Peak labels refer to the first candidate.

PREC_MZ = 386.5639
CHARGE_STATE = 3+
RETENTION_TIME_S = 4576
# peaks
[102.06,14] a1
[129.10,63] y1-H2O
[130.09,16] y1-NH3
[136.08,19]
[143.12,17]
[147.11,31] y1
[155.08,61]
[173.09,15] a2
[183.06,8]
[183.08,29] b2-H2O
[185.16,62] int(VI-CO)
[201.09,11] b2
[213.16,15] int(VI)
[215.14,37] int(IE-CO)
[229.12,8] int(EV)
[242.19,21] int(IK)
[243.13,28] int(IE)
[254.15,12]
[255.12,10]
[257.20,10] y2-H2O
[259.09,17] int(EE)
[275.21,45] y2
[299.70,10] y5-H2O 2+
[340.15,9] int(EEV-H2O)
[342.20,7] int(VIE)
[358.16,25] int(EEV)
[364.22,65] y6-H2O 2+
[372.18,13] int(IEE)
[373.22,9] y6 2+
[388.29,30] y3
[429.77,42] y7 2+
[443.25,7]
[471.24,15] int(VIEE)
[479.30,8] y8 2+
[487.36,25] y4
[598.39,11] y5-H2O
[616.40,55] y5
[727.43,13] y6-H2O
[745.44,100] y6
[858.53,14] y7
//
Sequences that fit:
1. EAVIEEVIKK, 99%
Chemical formula: C52H92N12O17
Calculated monoisotopic mass: 1156.6703 Da
Error: -0.4 ppm
Share of listed intensity explained: 87%
Bond coverage: 8 of 9
Protein: S-adenosylmethionine synthase (metK, B9L8D3)
Measured neutral mass: 1156.670 Da

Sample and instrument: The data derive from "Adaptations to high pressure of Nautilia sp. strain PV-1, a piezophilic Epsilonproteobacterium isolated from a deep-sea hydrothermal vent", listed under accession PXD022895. The sample derives from Nautilia sp. PV-1. Sample details: strain: PV-1; material: cells; genome: NZ_CP026530. Proteins were cut into peptides with trypsin. Measured on Q Exactive HF.